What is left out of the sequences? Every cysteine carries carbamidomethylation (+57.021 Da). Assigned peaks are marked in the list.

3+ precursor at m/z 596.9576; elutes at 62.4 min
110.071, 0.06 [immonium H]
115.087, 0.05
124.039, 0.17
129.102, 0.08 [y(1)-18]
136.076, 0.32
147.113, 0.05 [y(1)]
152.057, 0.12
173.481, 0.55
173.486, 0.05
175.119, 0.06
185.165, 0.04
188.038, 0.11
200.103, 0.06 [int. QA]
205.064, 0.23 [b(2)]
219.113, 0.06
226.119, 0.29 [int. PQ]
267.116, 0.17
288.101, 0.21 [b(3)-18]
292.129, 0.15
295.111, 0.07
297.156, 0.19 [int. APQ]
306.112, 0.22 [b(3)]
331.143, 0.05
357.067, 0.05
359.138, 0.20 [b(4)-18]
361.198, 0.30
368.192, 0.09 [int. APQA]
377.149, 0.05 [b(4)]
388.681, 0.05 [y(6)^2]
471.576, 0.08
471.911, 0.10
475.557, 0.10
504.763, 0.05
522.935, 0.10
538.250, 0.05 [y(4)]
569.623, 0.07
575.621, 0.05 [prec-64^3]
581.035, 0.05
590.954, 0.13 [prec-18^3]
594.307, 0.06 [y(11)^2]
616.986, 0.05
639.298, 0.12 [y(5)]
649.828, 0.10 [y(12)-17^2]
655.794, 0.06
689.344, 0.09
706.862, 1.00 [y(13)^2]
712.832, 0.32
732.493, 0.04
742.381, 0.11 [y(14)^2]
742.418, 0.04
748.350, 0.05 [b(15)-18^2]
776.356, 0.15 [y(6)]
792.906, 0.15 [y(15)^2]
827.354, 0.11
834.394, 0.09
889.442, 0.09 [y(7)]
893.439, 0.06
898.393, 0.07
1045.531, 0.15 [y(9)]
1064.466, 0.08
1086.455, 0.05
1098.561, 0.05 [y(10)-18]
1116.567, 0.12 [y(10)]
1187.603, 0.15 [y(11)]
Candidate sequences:
#1 GM[Oxidation]TAPQAAGVIHTDFEK, confident
PTMs: oxidation on M2; Molecular formula: C77H121N21O26S; Theoretical neutral mass: 1787.8512 Da; Bonds covered: 11 of 16; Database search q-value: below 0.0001; Order not shown by the fragments: G1-M2, P5-Q6, G9-V10, D14-E16

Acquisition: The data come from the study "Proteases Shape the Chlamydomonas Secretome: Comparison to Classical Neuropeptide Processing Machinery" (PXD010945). In terms of species, the sample is from Chlamydomonas reinhardtii. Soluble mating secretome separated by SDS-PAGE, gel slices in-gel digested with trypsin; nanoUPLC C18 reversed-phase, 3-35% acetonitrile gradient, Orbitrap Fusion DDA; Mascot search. Conditions of this sample: material: soluble secretome of mating gametes; extract: SDS-PAGE gel slice, tryptic digest. Protease for the digest: trypsin. The measurements used Orbitrap Fusion as the mass spectrometer and HCD for fragmentation.